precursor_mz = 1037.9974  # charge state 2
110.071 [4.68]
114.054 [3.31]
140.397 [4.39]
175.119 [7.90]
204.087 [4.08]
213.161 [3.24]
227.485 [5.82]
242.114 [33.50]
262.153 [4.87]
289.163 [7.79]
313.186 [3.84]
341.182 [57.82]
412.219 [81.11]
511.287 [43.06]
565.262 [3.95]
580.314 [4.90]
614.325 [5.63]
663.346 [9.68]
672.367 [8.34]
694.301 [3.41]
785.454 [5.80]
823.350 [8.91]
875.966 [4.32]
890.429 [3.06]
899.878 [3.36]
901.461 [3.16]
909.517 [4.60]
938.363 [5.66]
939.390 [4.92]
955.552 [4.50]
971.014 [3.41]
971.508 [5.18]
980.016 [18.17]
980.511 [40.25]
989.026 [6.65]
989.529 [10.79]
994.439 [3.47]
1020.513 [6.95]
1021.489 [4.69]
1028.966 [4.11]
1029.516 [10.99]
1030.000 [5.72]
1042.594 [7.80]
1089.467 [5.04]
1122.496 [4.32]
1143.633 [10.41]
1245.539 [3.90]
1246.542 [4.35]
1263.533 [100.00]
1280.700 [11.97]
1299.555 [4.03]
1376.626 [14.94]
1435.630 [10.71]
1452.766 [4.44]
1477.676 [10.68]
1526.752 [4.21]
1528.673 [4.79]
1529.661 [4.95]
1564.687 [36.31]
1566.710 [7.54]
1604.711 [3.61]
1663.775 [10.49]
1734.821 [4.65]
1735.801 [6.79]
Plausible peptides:
1) [+42.0106]-AQVAVSTLPVEDEESSESR | confident
Modifications: acetylation on the N-terminus; Precursor error: +4.8 ppm; Matched intensity: 61%; Bond coverage: 15 of 18; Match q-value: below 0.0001; Protein match: General transcription factor II-I (GTF2I, A7MB80); Protein positions: 2-20; Organism: Bos taurus; Neutral mass: 2073.980 Da; Stretches of unproven order: V10-E11, S15-E17
Identified fragments: y11+ (1263.533), b4+ (412.219), b3+ (341.182), b5+ (511.287), y14+ (1564.687), b2+ (242.114), y12+ (1376.626), y13+ (1477.676), y15+ (1663.775), y7+ (823.350), y1+ (175.119), y8+ (938.363), b6-H2O+ (580.314), y2+ (262.153), y16+ (1734.821), b9+ (909.517), y11-H2O+ M+1 (1246.542), y5+ (565.262), y11-H2O+ (1245.539), a3+ (313.186), y6+ (694.301), b1+ (114.054)

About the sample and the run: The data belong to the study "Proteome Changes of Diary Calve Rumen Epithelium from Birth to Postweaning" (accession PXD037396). Sample: Bos taurus. Experimental condition: strain: Holstein; material: rumen epithelium. Protein cleavage by trypsin. Recorded with HCD fragmentation (instrument: Q Exactive HF).